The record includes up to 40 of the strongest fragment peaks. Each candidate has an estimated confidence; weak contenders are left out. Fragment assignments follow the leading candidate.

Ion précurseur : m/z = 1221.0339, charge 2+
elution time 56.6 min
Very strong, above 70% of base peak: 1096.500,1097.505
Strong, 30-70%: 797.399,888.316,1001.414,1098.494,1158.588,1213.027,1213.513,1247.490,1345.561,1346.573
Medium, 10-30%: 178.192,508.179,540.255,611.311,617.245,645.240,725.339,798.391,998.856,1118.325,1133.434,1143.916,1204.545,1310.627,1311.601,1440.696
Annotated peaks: 540.255 [y4+], 797.399 [y6+], 1096.500 [y9+], 508.179 [b5+], 645.240 [b6+], 888.316 [b8+], 1001.414 [b9+], 1345.561 [b12+], 617.245 [a6+], 1097.505 [y9+ isotope], 1346.573 [b12+ isotope]
Interpretation: [Gln->pyro-Glu]-QHSGDHENLMNVPSDKEMFSR [probable, 90%]
Mods: cyclisation to pyroglutamate on the N-terminus
Formula: C101H153N31O36S2
Source protein: Phosphoprotein associated with glycosphingolipid-enriched microdomains 1 (PAG1, Q9NWQ8)
Residues: 48-68
Organism: Homo sapiens
Observed mass: 2440.053 Da
Stretches of unproven order: Q1-D5, E7-N8, M10-V12, P13-D15, K16-E17, M18-R21

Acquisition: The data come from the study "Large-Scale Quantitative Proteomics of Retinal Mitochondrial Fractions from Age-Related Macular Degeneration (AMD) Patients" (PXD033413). The sample was prepared from Homo sapiens. Sample conditions: material: retinal pigment epithelium, organelle-enriched fraction; clinical group: no AMD (Minnesota Grading System stage 1). Peptides were generated by digestion with trypsin. What were the spectra measured on? Orbitrap Fusion Lumos.